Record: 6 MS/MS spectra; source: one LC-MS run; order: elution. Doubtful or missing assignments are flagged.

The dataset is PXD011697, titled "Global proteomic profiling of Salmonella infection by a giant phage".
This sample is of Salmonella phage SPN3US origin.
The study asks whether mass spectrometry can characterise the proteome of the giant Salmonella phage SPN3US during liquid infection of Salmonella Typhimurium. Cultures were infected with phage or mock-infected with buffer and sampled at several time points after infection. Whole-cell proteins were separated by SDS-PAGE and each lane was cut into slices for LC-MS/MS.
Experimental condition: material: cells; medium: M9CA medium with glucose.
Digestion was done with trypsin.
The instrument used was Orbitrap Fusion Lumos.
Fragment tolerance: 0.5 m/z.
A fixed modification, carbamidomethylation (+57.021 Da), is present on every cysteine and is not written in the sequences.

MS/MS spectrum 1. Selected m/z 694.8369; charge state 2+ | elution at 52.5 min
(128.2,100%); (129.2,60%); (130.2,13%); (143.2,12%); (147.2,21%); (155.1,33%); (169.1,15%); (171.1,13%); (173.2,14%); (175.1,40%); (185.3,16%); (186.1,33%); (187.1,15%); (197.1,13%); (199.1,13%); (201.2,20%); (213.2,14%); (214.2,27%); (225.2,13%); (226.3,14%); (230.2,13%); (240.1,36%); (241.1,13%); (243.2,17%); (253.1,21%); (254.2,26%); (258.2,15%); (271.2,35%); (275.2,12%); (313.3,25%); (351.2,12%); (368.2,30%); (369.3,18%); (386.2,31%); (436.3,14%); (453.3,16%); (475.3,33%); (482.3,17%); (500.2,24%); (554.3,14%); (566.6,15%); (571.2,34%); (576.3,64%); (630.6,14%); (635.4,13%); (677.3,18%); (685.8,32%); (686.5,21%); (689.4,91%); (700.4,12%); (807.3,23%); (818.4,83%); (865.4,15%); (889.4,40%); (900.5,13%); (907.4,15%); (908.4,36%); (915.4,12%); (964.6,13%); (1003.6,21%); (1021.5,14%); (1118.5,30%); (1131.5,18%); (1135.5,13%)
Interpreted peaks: y1+ at 175.1; y4+ at 475.3; y5+ at 576.3; y6+ at 689.4; y7+ at 818.4; y8+ at 889.4; y9+ at 1003.6; y10+ at 1118.5; b2+ at 271.2; b3+ at 386.2; b4+ at 500.2; b5+ at 571.2; b6+ at 700.4; b2-H2O+ at 253.1; b3-H2O+ at 368.2; b4-H2O+ at 482.3; b5-NH3+ at 554.3; a1+ at 128.2; a2+ at 243.2; p-H2O++ at 685.8
Best candidate: [+42.0106]-IDDNAELTSNVR (confidence 0.65)

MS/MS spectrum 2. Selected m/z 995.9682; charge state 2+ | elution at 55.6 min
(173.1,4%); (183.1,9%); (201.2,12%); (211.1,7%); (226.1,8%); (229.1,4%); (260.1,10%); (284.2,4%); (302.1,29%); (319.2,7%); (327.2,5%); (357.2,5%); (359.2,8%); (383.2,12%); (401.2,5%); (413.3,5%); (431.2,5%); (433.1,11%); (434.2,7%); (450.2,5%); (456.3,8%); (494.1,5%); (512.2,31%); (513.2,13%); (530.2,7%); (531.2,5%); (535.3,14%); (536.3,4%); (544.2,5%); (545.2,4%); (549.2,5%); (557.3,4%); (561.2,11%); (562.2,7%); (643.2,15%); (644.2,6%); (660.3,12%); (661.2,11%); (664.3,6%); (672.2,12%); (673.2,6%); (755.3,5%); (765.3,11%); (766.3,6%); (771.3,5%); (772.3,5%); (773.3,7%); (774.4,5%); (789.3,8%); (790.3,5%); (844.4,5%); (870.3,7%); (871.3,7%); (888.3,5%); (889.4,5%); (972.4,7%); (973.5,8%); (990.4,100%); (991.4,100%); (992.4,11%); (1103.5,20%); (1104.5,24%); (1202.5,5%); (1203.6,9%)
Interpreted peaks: y3+ at 319.2; y4+ at 434.2; y5+ at 535.3; y6+ at 664.3; y7+ at 765.3; y9+ at 990.4; y10+ at 1103.5; b2+ at 229.1; b4+ at 401.2; b5+ at 530.2; b6+ at 661.2; b7+ at 789.3; b8+ at 888.3; y3-NH3+ at 302.1; y9-H2O+ at 972.4; b2-H2O+ at 211.1; b3-NH3+ at 327.2; b4-H2O+ at 383.2; b5-H2O+ at 512.2; b6-H2O+ at 643.2; b7-H2O+ at 771.3; b7-NH3+ at 772.3; b8-H2O+ at 870.3; b8-NH3+ at 871.3; a2+ or y2-NH3+ at 201.2; a9+ or y9-NH3+ at 973.5; y5+ isotope at 536.3; y7+ isotope at 766.3
Best candidate: EVN[+0.9840]GEMQVIPQTETDTAK (confidence 0.99)
Protein match: Uncharacterized protein (SPN3US_0039, G5DED2)
Protein positions: 550-567
Species: Salmonella phage

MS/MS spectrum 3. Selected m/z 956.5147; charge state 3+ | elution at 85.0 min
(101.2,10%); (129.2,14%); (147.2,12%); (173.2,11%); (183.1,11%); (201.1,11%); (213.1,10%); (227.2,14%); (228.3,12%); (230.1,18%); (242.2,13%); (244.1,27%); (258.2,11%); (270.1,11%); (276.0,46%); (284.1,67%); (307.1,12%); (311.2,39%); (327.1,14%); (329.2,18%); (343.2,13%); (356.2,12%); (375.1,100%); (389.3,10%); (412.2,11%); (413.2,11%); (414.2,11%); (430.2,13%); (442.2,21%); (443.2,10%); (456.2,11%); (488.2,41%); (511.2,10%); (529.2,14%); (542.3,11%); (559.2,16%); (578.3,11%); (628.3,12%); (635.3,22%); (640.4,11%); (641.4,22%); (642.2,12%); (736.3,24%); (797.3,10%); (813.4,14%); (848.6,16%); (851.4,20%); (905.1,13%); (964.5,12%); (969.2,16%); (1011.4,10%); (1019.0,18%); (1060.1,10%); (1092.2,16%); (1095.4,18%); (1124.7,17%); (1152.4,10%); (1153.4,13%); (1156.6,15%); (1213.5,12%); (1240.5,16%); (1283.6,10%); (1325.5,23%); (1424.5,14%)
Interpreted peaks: y1+ at 147.2; y4+ at 389.3; y16++ at 848.6; y17++ at 905.1; y18++ at 969.2; y19++ at 1019.0; y20++ at 1092.2; y21++ at 1156.6; y22++ at 1213.5; b2+ at 201.1; b3+ at 329.2; b4+ at 442.2; y2-NH3+ at 258.2; b2-H2O+ at 183.1; b3-H2O+ at 311.2; a2+ at 173.2; b7-H2O+ or y15++ at 813.4
Best candidate: VTQLLEM[+15.9949]VQLAHLADRFPAQLSGGQK at M+1 (confidence 0.99)

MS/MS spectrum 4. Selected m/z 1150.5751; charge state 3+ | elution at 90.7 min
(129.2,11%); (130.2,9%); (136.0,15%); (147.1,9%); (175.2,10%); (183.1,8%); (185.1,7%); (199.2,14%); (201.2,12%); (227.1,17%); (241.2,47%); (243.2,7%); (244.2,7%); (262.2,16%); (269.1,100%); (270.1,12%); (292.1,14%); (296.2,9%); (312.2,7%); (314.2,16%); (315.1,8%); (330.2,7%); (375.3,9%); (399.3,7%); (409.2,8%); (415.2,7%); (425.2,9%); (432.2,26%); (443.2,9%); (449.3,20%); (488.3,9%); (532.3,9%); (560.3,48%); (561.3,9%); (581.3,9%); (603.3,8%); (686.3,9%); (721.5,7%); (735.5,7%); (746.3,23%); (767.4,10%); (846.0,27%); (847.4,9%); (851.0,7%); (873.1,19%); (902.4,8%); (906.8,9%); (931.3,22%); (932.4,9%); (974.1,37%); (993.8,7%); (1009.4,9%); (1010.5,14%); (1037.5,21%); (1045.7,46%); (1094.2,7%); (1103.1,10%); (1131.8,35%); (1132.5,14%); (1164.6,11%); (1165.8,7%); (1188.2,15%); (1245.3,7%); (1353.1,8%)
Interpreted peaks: y1+ at 175.2; y3+ at 425.2; y5+ at 581.3; y7+ at 767.4; y11+ at 1164.6; y16++ at 846.0; y19++ at 1010.5; y20++ at 1045.7; y21++ at 1103.1; y22++ at 1131.8; y23++ at 1188.2; y24++ at 1245.3; y26++ at 1353.1; b2+ at 269.1; b3+ at 432.2; b4+ at 560.3; b5+ at 746.3; b6+ at 847.4; b18++ at 1037.5; y21-H2O++ at 1094.2; a2+ at 241.2; a4+ at 532.3; y17++ or y26+++ at 902.4; Imm-Y at 136.0; b4+ isotope at 561.3; y11+ isotope at 1165.8
Best candidate: [+26.0157]-LEYQWTNNIGDANTIGTRPDNGLLSVGVSYR (confidence 0.90)

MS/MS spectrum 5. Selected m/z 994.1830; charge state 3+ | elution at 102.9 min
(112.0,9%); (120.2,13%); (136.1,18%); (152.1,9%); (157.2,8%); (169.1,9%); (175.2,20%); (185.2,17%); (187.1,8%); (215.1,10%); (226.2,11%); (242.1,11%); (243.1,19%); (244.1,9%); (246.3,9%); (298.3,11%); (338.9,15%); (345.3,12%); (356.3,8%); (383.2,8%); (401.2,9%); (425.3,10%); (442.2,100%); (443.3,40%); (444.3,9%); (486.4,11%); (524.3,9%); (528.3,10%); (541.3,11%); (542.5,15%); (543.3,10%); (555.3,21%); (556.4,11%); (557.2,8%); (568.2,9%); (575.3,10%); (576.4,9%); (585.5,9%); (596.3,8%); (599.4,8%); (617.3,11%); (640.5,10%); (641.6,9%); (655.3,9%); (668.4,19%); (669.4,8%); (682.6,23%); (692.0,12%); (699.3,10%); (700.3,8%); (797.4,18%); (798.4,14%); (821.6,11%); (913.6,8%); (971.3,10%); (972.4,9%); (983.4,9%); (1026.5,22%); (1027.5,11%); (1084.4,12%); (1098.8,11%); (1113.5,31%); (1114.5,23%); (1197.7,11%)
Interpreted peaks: y1+ at 175.2; y3+ at 345.3; y4+ at 442.2; y5+ at 555.3; y6+ at 668.4; y7+ at 797.4; y9+ at 1026.5; y10+ at 1113.5; b9+ at 971.3; b9++ at 486.4; b10+ at 1084.4; b11++ at 599.4; y4+ isotope at 443.3; y6+ isotope at 669.4; y9+ isotope at 1027.5; y10+ isotope at 1114.5
Best candidate: AGN[+0.9840]EANRQELLTTLQNLSNDELLPVAR (confidence 0.70) / AGNEAN[+0.9840]RQELLTTLQNLSNDELLPVAR (confidence 0.10) / AGNEANRQ[+0.9840]ELLTTLQNLSNDELLPVAR (confidence 0.05)
The doubt is over which residue is modified.

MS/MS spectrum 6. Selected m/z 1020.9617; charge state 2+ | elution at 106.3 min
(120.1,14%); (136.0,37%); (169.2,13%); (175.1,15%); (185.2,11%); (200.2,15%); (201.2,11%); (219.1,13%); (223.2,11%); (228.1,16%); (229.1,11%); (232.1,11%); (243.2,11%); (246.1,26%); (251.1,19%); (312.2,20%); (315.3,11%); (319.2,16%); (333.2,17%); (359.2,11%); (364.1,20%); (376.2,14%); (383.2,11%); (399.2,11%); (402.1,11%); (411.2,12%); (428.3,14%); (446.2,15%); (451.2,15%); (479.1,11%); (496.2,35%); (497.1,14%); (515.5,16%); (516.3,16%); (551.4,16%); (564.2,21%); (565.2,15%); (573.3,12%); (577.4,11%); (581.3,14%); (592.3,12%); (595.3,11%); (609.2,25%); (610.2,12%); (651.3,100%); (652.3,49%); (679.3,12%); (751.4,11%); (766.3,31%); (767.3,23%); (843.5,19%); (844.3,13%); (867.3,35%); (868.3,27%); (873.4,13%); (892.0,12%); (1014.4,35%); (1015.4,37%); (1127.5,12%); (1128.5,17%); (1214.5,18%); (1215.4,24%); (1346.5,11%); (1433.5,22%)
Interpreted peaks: y1+ at 175.1; y2+ at 232.1; y3+ at 319.2; y6+ at 651.3; y7+ at 766.3; y8+ at 867.3; y9+ at 1014.4; y10+ at 1127.5; y10++ at 564.2; y11+ at 1214.5; b2+ at 251.1; b4+ at 496.2; b5+ at 609.2; b3-H2O+ at 364.1; b4-NH3+ at 479.1; b5-NH3+ at 592.3; b6-NH3+ at 679.3; a2+ at 223.2; a5+ at 581.3; Imm-F at 120.1; b4+ isotope at 497.1; b5+ isotope at 610.2; y6+ isotope at 652.3
Best candidate: YSMNISMSLFTN[+0.9840]GQFSGR (confidence 0.80) / YSMNISMSLFTNGQ[+0.9840]FSGR (confidence 0.20)
The doubt is over which residue is modified.
Protein match: Putative major capsid protein (SPN3US_0075, G5DEG8)
Protein positions: 376-393
Species: Salmonella phage